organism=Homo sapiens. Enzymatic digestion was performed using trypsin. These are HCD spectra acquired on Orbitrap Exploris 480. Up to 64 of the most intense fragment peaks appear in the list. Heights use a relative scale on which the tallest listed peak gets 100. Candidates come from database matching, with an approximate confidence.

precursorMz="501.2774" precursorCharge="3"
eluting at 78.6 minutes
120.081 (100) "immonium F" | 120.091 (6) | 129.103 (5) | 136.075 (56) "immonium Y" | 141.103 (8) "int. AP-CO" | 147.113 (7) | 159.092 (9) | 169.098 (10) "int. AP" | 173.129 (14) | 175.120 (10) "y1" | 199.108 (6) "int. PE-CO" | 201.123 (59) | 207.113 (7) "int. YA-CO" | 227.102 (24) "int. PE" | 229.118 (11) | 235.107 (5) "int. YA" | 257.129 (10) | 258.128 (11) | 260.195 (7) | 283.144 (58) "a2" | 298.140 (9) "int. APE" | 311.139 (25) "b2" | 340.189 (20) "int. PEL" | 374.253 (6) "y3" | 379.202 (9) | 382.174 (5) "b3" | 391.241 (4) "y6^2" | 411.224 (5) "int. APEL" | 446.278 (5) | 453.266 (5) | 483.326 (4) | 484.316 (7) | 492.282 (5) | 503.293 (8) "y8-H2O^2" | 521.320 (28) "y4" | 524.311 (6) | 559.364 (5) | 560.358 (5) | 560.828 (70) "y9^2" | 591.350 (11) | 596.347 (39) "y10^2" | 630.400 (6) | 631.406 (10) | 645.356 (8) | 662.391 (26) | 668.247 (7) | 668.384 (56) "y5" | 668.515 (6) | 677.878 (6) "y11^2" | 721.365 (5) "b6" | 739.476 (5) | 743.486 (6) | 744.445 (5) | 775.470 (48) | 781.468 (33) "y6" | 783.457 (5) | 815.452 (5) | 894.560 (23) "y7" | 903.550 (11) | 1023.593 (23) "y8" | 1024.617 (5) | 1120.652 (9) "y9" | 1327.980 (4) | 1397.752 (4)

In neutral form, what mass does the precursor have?
With 1.00728 as the proton mass, (m/z − 1.00728) × 3 = 1500.810 Da.

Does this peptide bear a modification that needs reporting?
None.

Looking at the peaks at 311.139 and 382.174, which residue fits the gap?
The spacing comes out at 71.035. That corresponds to alanine (A), residue mass 71.037.

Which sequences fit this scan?
FYAPELLFFAKR
Assignment confidence: secure, 99%

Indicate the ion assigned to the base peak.
You are looking at immonium F at m/z 120.081, which corresponds to the immonium ion of phenylalanine.

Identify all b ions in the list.
b2, b3 and b6.

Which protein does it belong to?
Albumin (ALB, P02768), residues 173 to 184.